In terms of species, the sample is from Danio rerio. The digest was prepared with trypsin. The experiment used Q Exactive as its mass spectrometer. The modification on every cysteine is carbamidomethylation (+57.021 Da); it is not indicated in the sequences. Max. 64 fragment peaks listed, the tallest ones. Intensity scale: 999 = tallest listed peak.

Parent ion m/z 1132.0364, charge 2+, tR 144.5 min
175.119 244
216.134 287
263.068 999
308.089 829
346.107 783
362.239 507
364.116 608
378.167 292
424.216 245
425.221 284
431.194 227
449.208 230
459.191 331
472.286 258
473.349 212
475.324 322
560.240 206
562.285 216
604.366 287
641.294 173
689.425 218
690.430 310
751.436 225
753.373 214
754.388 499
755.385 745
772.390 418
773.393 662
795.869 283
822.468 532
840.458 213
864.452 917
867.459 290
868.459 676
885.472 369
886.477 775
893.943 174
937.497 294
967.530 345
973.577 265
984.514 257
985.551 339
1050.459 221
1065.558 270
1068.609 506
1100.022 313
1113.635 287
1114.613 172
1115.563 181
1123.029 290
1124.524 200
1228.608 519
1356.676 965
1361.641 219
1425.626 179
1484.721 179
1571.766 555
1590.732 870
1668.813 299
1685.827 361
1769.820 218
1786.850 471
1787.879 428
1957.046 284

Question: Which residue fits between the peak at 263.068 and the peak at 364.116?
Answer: The gap amounts to 101.048; the matching residue is threonine (T) at residue mass 101.048.

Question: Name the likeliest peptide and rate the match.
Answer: M(+15.99)DTITNSQGAYQDAFEISKK (prob. 99%)

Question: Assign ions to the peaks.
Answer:
b2: 263.068
y12: 1356.676
b3-H2O: 346.107
b3: 364.116
y14: 1571.766
y7: 822.468
y10: 1228.608
y3: 362.239
y16: 1786.850
y15: 1685.827
b4-H2O: 459.191
y4: 475.324
precursor-CH4SO²⁺: 1100.022
y8: 937.497
precursor-H2O²⁺: 1123.029
y5: 604.366
y9: 1065.558
y6: 751.436
b19-NH3²⁺: 1050.459
y16-NH3: 1769.820
b5-H2O: 560.240
y13: 1484.721
y16²⁺: 893.943

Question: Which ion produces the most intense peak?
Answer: The ion at m/z 263.068 is b2, corresponding to the first 2 residues (MD), charge 1+.